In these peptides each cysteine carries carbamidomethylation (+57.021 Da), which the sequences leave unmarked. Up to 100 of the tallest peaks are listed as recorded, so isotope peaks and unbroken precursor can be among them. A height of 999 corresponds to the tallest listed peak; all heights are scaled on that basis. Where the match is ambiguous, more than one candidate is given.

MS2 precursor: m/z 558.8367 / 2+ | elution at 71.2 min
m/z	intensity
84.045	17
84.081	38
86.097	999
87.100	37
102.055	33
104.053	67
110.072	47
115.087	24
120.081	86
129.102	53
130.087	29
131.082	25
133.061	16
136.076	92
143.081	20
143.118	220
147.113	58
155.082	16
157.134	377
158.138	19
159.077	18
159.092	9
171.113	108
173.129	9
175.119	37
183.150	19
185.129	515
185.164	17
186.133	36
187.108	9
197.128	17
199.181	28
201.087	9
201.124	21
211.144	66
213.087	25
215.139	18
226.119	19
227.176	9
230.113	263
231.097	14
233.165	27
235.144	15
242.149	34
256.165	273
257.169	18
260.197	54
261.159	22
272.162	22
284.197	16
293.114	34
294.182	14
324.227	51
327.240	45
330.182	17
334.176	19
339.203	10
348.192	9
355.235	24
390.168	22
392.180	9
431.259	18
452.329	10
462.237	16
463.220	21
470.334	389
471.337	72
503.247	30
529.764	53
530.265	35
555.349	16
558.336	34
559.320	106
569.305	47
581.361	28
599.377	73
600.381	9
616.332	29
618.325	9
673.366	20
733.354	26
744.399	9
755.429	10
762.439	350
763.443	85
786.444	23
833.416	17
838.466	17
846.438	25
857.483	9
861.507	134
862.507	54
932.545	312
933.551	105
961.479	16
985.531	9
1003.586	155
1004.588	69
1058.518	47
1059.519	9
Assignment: LAAVYEPLLK
Estimated probability: 99%
Mods: none
Precursor error: -0.2 ppm
Bond coverage: 9 of 9
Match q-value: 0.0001
Residues the ladder does not order: none
Peaks accounted for: imm E-H2O (84.045), imm K-NH3 (84.081), imm L/I (86.097), imm L/I M+1 (87.100), imm E (102.055), internal-AA-CO (115.087), y1-H2O (129.102), y1-NH3 (130.087), imm Y (136.076), internal-AA (143.081), internal-AV-CO (143.118), y1 (147.113), a2 (157.134), a2 M+1 (158.138), internal-AV (171.113), internal-PL-CO (183.150), b2 (185.129), b2 M+1 (186.133), internal-LL-CO (199.181), internal-PL (211.144), internal-LL (227.176), internal-AAV (242.149), b3 (256.165), b3 M+1 (257.169), y2 (260.197), internal-YE (293.114), internal-PLL (324.227), a4 (327.240), internal-AVY (334.176), b4 (355.235), internal-YEP (390.168), internal-VYE (392.180), y7²⁺ (431.259), internal-AVYE (463.220), y4 (470.334), y4 M+1 (471.337), internal-YEPL (503.247), y5-H2O (581.361), y5 (599.377), y5 M+1 (600.381), b7 (744.399), y6 (762.439), y6 M+1 (763.443), b8 (857.483), y7 (861.507), y7 M+1 (862.507), y8 (932.545), y8 M+1 (933.551), y9 (1003.586), y9 M+1 (1004.588)

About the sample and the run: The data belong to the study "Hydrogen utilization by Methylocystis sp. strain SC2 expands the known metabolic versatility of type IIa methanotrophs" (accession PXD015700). Taxon: Methylocystis hydrogenophila. Experimental condition: strain: SC2; material: cells. The proteins had been digested by trypsin. The peptides were measured on Q Exactive.